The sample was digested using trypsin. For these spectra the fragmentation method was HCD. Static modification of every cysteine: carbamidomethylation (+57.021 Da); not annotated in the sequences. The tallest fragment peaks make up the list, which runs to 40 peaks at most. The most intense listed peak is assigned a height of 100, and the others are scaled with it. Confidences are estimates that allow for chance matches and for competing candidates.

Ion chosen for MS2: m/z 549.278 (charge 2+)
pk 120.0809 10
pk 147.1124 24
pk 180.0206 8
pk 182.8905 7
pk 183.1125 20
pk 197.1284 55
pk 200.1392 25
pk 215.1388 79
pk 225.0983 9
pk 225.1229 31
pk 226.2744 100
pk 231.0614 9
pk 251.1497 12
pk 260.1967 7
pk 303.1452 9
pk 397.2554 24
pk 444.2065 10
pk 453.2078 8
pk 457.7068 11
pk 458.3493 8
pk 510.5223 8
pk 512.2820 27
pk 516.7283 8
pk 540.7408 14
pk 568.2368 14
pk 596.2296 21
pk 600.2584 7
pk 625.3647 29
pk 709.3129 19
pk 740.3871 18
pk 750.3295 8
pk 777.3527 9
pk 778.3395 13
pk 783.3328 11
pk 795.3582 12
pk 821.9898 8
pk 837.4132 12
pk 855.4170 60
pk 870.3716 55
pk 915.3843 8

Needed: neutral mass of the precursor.
Evaluating 2 × (m/z − 1.00728) gives 1096.541 Da.

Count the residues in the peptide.
Length: 9 residues.

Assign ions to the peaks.
  147.1124 y1
  215.1388 a2
  225.1229 b2-H2O
  260.1967 y2
  397.2554 y3
  512.2820 y4
  625.3647 y5
  740.3871 y6
  837.4132 y7-H2O
  855.4170 y7

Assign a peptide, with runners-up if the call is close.
ELDDIDHLK
ID confidence: confident
Other candidates: none in contention

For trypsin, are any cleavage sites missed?
No missed cleavages.